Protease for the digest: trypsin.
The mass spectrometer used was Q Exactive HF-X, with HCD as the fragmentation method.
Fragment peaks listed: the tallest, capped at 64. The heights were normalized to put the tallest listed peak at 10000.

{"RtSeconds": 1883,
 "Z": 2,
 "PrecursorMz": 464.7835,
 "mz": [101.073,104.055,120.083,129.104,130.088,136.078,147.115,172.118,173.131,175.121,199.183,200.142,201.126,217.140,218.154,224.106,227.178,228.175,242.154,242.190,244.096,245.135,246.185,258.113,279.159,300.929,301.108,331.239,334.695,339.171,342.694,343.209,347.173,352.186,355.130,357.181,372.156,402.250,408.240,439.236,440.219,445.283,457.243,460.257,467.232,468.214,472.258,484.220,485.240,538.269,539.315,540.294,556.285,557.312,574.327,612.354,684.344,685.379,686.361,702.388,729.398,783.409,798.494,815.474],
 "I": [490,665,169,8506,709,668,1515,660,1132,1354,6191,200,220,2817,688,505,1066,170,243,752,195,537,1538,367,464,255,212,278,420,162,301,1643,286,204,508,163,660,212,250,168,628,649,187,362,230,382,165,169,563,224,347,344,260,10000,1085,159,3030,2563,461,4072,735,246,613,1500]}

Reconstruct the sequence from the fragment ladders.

Given a precursor m/z of 464.7835 and a charge of 2+, the neutral mass equals 927.552 Da.

y series, read from the C-terminus, starting from water plus a proton (19.018):
y1 147.115: +128.097 = K
y2 218.154: +71.039 = A
y3 331.239: +113.085 = L/I
y4 445.283: +114.044 = N
y5 574.327: +129.044 = E
y6 702.388: +128.061 = Q
y7 815.474: +113.086 = L/I
Step from the final y ion to the whole peptide (MH+): 113.09 = L/I

IIQENIAK is the matched peptide, and its calculated mass is 927.539 Da. The ladders do not distinguish L from I.

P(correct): 0.99
Fragment assignments: imm. Q at 101.073, y_1-H2O at 129.104, y_1-NH3 at 130.088, y_1 at 147.115, a_2 at 199.183, y_2-H2O at 200.142, y_2-NH3 at 201.126, y_2 at 218.154, b_2 at 227.178, y_3 at 331.239, internal ENI-H2O at 339.171, y_6-H2O++ at 342.694, internal ENI at 357.181, internal QEN at 372.156, y_7++ at 408.240, y_4 at 445.283, internal IQEN at 485.240, y_5 at 574.327, y_6 at 702.388, y_7 at 815.474